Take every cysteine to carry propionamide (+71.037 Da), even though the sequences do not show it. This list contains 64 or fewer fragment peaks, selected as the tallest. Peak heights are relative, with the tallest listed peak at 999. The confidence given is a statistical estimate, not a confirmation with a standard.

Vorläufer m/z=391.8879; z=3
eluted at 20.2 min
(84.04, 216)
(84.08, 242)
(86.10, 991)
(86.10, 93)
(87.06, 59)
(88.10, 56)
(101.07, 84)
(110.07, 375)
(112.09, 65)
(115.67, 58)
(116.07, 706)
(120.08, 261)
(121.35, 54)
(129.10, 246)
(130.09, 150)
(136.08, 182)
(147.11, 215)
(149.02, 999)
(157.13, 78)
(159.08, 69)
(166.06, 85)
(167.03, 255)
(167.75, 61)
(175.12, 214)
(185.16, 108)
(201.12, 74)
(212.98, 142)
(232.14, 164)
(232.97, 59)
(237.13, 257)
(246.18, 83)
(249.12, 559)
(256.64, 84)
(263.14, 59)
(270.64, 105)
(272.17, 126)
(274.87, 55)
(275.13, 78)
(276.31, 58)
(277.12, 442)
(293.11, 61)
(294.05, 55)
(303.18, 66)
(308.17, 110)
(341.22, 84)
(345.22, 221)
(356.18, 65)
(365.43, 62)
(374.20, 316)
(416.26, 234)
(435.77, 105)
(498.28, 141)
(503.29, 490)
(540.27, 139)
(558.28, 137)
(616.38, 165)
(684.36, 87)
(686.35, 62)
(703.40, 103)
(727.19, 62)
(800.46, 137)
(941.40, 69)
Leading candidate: VHHPSLSALGR [0.99]
Modified residues: none; Mass error: +0.4 ppm; Cleavages seen: 9 of 10; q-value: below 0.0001; Organism: Bos taurus; Neutral mass: 1172.642 Da; Order not fixed by the main ion series: V1-H2
Fragment annotation: 86.10 -> imm(L/I), 110.07 -> imm(H), 112.09 -> imm(R-NH3), 175.12 -> y1, 232.14 -> y2, 237.13 -> b2, 270.64 -> b5-H2O++, 345.22 -> y3, 356.18 -> b3-H2O, 374.20 -> b3, 416.26 -> y4, 503.29 -> y5, 540.27 -> b5-H2O, 616.38 -> y6, 703.40 -> y7, 800.46 -> y8

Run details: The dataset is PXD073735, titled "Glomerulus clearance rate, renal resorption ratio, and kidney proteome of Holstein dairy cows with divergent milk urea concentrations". Sample from Bos taurus. Experimental condition: strain: German Holstein; material: kidney cortex and medulla; medium: total mixed ration, 15% crude protein. Digested with trypsin. Instrument of acquisition: Q Exactive HF.